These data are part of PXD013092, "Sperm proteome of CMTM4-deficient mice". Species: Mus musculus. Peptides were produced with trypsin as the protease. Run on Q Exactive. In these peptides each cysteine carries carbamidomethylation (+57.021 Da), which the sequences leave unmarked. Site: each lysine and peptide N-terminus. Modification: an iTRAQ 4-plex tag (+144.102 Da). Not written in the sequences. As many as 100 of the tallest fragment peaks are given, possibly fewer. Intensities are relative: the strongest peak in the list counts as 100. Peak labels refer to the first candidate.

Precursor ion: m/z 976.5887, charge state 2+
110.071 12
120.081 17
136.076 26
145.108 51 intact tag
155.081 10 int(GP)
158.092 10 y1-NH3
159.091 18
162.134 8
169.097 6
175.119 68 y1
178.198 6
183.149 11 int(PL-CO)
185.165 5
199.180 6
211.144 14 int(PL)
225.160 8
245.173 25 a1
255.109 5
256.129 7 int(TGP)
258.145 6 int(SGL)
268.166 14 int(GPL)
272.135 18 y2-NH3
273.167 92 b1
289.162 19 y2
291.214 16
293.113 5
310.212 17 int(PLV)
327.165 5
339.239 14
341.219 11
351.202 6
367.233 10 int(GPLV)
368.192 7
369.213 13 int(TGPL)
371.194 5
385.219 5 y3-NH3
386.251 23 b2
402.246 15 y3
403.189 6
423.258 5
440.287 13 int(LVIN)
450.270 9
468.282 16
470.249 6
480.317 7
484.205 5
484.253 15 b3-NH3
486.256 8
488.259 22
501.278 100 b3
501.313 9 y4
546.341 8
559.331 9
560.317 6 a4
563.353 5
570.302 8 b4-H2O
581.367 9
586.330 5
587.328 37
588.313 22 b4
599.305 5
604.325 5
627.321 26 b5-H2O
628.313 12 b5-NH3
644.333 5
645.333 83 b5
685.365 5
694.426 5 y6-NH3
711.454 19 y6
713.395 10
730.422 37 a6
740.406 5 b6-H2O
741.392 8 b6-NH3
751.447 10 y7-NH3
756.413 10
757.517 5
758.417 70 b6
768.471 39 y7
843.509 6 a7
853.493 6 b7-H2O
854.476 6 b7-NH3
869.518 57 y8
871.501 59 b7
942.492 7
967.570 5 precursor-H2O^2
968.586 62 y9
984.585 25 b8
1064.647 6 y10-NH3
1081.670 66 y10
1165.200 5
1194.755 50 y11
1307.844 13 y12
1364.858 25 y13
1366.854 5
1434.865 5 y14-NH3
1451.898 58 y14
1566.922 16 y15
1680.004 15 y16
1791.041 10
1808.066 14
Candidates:
1. QLDSGLLLVTGPLVINR 0.99
Calculated monoisotopic mass: 1951.1588 Da
Source protein: Large ribosomal subunit protein eL6 (Rpl6, P47911)
Neutral mass: 1951.163 Da
Order taken from the database: P12-L13